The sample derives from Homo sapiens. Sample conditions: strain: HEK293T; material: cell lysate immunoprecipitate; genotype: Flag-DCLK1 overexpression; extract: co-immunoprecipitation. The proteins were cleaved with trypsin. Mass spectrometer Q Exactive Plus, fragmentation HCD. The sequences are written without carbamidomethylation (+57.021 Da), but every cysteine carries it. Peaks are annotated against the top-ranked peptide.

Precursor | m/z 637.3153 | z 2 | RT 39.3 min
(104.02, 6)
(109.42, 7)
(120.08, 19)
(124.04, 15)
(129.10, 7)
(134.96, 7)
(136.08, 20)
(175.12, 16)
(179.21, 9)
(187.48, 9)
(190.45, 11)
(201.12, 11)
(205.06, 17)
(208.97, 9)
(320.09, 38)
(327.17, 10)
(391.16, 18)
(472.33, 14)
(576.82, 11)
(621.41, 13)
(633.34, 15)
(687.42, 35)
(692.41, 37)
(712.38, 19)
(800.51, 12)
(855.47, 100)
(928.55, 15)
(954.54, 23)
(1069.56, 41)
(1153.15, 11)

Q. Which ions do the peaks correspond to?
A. 136.08 = immonium Y, 175.12 = y1, 205.06 = b2, 320.09 = b3, 472.33 = y4, 692.41 = y6, 855.47 = y7, 954.54 = y8, 1069.56 = y9

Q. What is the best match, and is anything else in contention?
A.
1. GM[+15.9949]DVYGYLLAR: 99%

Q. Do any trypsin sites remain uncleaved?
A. No, none.

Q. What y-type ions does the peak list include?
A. y1, y4, y6, y7, y8 and y9.

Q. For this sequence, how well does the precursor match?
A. Theoretical m/z = 637.3159, thus error = -1.0 ppm.

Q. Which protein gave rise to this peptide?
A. Anaphase-promoting complex subunit 7 (ANAPC7, Q9UJX3), residues 273 to 283.